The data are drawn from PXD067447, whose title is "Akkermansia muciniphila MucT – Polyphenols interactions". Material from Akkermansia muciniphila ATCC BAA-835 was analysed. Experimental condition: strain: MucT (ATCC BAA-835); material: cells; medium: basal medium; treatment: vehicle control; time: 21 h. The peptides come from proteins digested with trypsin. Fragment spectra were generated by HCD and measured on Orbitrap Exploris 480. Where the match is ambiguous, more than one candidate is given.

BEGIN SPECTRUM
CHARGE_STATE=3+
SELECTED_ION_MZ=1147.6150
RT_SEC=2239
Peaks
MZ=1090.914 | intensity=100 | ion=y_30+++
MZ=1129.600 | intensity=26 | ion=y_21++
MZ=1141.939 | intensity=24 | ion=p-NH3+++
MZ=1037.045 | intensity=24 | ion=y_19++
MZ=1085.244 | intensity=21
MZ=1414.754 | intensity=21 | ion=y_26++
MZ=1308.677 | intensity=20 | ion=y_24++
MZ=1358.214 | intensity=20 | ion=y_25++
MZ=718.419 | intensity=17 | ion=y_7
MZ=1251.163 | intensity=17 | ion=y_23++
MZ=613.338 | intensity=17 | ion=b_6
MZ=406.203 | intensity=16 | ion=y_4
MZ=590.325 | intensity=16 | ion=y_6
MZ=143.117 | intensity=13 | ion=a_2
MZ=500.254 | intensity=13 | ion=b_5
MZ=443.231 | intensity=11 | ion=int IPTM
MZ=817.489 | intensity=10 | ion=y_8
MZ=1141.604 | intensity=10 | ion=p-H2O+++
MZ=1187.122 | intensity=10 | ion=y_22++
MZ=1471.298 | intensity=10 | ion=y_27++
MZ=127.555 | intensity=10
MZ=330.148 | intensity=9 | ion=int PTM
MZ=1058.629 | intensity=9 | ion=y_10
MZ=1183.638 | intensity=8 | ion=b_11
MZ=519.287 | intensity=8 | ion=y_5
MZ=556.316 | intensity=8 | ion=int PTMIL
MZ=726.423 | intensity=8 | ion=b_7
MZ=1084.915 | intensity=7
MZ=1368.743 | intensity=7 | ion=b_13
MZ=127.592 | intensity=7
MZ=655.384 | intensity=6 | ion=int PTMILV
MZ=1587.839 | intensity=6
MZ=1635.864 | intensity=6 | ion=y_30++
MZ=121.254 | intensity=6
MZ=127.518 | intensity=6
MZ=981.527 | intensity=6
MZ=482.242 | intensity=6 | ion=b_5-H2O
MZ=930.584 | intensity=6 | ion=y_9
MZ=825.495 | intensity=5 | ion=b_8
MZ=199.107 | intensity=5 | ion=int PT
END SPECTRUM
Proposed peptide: GIPTMILVDKDGKPIQSSQNMEQLVKAIGSSR (0.99)
Modified residues: none | Chemical formula: C147H254N42O48S2 | Share of listed intensity explained: 88% | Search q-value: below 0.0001 | From protein: Redoxin domain protein (Amuc_0378, B2UNA5) | Position in protein: 196-227 | Species: Akkermansia muciniphila | Precursor neutral mass: 3439.823 Da